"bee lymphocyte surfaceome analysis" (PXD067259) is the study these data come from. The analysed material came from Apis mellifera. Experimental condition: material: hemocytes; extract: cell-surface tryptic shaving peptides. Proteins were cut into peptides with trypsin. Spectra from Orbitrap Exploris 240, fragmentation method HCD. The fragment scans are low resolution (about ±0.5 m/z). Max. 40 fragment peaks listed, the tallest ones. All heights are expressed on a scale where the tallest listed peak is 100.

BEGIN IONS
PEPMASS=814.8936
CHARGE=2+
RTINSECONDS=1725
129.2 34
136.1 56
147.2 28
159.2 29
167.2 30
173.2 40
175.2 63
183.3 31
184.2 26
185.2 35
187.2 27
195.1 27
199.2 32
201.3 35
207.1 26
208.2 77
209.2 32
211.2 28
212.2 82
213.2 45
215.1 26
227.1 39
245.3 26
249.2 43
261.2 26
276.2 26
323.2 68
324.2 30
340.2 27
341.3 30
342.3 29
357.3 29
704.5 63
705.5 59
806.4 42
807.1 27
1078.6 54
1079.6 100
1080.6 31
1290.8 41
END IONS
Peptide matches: {"QPNPNPNYPGLFDR": "90%"}
Modified residues: none
Elemental formula: C73H105N21O22
Monoisotopic mass: 1627.7743 Da
Precursor error: -1.0 ppm
Share of listed intensity explained: 34%
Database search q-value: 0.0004
Protein: Branchpoint-bridging protein (411122, A0A7M7R782)
Position in protein: 418-431
Species: Apis mellifera
Observed mass: 1627.773 Da
Order taken from the database: Q1-N3, P4-N5, P6-Y8, P9-G10, L11-D13
Peak identities: 136.1: imm Y | 175.2: y1 | 208.2: b2-H2O | 323.2: b3-NH3 | 340.2: b3 | 704.5: y6 | 1078.6: y9 | 1079.6: b10 | 1080.6: b10 M+1